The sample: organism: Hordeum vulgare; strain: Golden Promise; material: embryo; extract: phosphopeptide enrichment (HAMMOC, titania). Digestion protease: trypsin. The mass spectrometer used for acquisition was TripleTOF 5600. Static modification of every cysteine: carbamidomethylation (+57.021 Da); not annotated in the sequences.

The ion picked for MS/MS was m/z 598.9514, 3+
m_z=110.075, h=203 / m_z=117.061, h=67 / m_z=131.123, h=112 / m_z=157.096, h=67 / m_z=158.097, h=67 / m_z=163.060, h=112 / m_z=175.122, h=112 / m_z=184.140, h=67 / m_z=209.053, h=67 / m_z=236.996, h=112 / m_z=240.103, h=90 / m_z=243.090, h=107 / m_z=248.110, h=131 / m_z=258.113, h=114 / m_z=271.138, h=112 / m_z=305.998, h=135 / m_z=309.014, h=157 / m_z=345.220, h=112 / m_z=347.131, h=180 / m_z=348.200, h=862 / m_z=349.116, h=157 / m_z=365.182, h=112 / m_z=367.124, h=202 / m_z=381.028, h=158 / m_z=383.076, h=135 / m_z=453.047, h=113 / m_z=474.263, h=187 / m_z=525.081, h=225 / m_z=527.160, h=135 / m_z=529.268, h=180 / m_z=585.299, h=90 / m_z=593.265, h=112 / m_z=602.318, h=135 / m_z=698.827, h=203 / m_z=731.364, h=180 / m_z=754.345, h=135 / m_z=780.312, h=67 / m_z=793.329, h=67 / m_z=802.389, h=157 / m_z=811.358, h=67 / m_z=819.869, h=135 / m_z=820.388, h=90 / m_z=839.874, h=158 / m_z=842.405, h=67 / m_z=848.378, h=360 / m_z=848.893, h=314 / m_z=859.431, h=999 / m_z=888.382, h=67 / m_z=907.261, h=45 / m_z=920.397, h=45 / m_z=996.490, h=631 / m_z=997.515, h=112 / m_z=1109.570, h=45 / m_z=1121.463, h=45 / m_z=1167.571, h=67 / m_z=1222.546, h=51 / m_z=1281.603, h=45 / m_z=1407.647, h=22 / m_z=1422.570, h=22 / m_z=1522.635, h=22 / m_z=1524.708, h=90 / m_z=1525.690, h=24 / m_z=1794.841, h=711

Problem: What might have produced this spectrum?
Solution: VGNQDDGLHGAEQEAVR
Confidence: 99%

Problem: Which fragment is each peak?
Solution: 157.096 = b2, 175.122 = y1, 271.138 = b3, 345.220 = y3, 474.263 = y4, 585.299 = y5-17, 593.265 = precursor-17^3, 602.318 = y5, 698.827 = y13^2, 731.364 = y6, 754.345 = y14-17^2, 802.389 = y7, 811.358 = y15-17^2, 819.869 = y15^2, 839.874 = y16-17^2, 842.405 = y8-17, 848.378 = y16^2, 859.431 = y8, 996.490 = y9, 1109.570 = y10, 1281.603 = y12, 1524.708 = y14